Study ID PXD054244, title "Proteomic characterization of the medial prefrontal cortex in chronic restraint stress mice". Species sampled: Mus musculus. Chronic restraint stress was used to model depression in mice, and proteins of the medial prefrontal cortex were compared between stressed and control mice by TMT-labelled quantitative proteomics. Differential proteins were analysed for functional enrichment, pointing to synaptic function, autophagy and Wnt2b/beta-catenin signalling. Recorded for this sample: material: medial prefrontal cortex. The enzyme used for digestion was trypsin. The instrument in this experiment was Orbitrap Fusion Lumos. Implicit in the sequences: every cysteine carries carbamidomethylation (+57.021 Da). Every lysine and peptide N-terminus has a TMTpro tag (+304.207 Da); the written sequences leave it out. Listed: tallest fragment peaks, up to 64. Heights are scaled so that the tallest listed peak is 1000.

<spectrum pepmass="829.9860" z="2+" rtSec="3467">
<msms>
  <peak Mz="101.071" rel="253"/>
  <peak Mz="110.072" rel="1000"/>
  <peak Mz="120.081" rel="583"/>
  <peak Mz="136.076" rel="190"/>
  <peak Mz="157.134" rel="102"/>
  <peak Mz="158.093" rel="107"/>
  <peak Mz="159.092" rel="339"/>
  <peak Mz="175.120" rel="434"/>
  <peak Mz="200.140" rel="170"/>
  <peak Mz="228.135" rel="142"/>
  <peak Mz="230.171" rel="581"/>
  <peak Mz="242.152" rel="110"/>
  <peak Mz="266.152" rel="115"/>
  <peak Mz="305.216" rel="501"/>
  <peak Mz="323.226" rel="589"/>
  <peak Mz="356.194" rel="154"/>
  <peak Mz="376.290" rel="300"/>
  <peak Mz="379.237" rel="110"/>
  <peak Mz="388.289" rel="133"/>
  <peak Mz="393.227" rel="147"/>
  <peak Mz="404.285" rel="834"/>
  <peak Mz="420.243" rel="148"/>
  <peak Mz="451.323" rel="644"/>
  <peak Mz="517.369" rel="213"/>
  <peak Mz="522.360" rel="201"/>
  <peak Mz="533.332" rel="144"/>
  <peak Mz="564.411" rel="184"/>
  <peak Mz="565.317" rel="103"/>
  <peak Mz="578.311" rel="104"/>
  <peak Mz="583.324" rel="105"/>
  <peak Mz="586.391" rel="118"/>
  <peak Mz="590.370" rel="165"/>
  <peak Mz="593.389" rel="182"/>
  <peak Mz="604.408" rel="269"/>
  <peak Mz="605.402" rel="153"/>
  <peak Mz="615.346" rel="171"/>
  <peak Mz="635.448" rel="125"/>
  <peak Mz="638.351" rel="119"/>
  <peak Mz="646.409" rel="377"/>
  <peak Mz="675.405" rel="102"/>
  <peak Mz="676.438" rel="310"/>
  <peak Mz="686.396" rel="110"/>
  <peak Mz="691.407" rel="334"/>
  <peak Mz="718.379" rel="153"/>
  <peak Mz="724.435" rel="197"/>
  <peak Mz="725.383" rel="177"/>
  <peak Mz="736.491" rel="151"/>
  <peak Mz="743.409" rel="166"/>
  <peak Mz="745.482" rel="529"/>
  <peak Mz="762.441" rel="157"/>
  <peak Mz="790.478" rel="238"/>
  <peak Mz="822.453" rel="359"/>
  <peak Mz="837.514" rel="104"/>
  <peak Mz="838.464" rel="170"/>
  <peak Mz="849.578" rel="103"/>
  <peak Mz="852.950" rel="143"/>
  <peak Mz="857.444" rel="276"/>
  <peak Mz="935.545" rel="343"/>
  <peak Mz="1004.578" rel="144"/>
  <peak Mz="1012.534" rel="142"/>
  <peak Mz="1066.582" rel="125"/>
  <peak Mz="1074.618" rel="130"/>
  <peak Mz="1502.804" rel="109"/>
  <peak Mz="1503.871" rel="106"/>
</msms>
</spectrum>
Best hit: VWTMLMAAK
Match probability: 99%
Mods: only the fixed ones; Molecular formula: C64[13C]14H129N13[15N]4O17S2; Precursor mass error: +1.8 ppm; Share of listed intensity explained: 30%; Bond coverage: 8 of 8; Measured neutral mass: 1657.957 Da; Residues the ladder does not order: none
Interpreted peaks: immonium W = 159.09 | intact tag = 305.22 | a1 = 376.29 | b1 = 404.29 | y1 = 451.32 | y2 = 522.36 | b2 = 590.37 | y3 = 593.39 | b3 = 691.41 | y4 = 724.44 | b4 = 822.45 | y5 = 837.51 | b5 = 935.55 | b6 = 1066.58